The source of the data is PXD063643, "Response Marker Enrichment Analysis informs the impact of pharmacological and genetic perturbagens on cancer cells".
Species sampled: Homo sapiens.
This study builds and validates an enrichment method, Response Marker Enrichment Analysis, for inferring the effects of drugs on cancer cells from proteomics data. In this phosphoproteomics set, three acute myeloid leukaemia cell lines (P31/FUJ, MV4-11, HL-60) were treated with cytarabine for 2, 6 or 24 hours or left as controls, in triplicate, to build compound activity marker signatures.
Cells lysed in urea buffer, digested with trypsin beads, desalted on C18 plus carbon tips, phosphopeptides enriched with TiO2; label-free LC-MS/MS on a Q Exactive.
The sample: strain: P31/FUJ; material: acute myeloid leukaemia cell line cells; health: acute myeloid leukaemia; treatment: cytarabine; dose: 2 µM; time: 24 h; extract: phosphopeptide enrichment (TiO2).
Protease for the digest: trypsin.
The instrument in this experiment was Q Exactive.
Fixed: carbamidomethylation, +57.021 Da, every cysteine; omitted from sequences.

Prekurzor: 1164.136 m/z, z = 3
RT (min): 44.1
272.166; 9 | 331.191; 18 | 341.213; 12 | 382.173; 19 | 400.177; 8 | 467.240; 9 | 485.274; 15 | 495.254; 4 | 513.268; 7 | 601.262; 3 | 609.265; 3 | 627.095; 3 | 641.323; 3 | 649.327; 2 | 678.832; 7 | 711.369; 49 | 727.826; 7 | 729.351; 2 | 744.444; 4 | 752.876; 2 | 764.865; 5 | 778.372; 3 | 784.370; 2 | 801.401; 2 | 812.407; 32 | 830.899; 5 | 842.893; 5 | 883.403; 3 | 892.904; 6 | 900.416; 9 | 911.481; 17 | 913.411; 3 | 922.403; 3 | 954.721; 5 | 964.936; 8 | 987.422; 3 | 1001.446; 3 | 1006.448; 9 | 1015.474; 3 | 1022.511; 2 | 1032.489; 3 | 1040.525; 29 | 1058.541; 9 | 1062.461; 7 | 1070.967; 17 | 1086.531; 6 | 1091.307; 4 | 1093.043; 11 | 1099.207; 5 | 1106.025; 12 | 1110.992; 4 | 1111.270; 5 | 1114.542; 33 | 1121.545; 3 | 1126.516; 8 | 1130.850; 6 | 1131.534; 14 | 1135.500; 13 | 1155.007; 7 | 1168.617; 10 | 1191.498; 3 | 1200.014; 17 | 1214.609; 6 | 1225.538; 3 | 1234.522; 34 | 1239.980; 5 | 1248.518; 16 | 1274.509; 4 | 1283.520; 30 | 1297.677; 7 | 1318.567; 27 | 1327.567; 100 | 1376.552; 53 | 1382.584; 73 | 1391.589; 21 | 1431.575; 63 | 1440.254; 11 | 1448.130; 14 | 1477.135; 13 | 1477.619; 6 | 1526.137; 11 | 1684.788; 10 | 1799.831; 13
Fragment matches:
- y3+, 341.213
- y5+, 485.274
- y7+, 711.369
- y8+, 812.407
- y9+, 911.481
- y10+, 1040.525
- y11+, 1168.617
- y12+, 1297.677
- y12++, 649.327
- y14++, 778.372
- y15+, 1684.788
- y15++, 842.893
- y16+, 1799.831
- y16++, 900.416
- y17++, 964.936
- b5+, 400.177
- b6+, 513.268
- b7+, 641.323
- y10-H2O+, 1022.511
- y18-H3PO4++, 1006.448
- y19-H3PO4++, 1070.967
- y20-H3PO4++, 1135.500
- y21-H3PO4++, 1200.014
- y21-H2O++, 1239.980
- y22-H3PO4++, 1283.520
- y23-H3PO4++, 1376.552
- b5-H2O+, 382.173
- b6-H2O+, 495.254
Best hit: EAAAGIQWS[+79.9663]EEET[+79.9663]EDEEEEKEVTPESGPPK
Match confidence: very high, 99%
Modified residues: phosphorylation on S9 and phosphorylation on T13 | Formula: C140H214N34O66P2 | Calculated monoisotopic mass: 3489.3910 Da | Share of listed intensity explained: 38% | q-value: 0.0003 | Source protein: 28S rRNA (cytosine(4447)-C(5))-methyltransferase (NOP2, P46087) | Protein's organism: Homo sapiens | Neutral mass: 3489.386 Da | Order taken from the database: E1-G5, W8-T13, P24-E25, S26-G27, P28-K30